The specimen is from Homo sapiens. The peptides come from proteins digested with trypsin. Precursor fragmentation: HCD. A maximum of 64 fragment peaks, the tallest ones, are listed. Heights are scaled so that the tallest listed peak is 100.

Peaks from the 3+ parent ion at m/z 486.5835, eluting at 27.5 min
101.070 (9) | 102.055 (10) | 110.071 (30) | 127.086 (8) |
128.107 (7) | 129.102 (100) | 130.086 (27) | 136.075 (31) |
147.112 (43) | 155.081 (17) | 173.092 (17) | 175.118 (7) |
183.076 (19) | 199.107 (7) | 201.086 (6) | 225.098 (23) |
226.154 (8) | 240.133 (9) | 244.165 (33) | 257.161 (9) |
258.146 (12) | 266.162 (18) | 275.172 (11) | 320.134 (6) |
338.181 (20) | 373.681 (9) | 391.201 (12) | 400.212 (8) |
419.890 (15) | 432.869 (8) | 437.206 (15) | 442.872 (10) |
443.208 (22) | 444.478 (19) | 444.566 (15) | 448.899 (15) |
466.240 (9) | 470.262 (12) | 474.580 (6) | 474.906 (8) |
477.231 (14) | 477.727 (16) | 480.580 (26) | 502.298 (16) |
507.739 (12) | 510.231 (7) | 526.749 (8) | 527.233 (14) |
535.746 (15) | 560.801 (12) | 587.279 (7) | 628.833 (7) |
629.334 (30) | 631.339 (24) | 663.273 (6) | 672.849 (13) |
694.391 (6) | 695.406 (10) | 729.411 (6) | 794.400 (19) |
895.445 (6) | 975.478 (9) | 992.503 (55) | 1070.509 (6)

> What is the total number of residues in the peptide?
12 amino acid residues.

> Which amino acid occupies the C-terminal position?
That is lysine (K).

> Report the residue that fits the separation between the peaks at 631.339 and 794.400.
The spacing of 163.061 matches tyrosine (Y), whose residue mass is 163.063.

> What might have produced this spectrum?
[Acetyl]-ASHKPTYENLQK (confidence 99%)

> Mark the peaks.
m/z 147.11: y1 +K
m/z 275.17: y2 +Q
m/z 502.30: y4 +NL
m/z 631.34: y5 +E
m/z 794.40: y6 +Y
m/z 895.45: y7 +T
m/z 992.50: y8 +P
m/z 560.80: y9^2+ +K
m/z 629.33: y10^2+ +H
m/z 419.89: y10^3+
m/z 672.85: y11^2+ +S
m/z 448.90: y11^3+
m/z 201.09: b2 +[Acetyl]-AS
m/z 466.24: b4 +HK
m/z 535.75: b9^2+
m/z 129.10: y1-H2O
m/z 130.09: y1-NH3
m/z 257.16: y2-H2O
m/z 258.15: y2-NH3
m/z 975.48: y8-NH3
m/z 183.08: b2-H2O
m/z 320.13: b3-H2O
m/z 526.75: b9-H2O^2+
m/z 527.23: b9-NH3^2+
m/z 173.09: a2
m/z 480.58: precursor-H2O^3+
m/z 199.11: internal PT
m/z 225.10: internal SH
m/z 226.15: internal KP
m/z 266.16: internal HK
m/z 101.07: Imm-Q
m/z 102.06: Imm-E
m/z 110.07: Imm-H
m/z 136.08: Imm-Y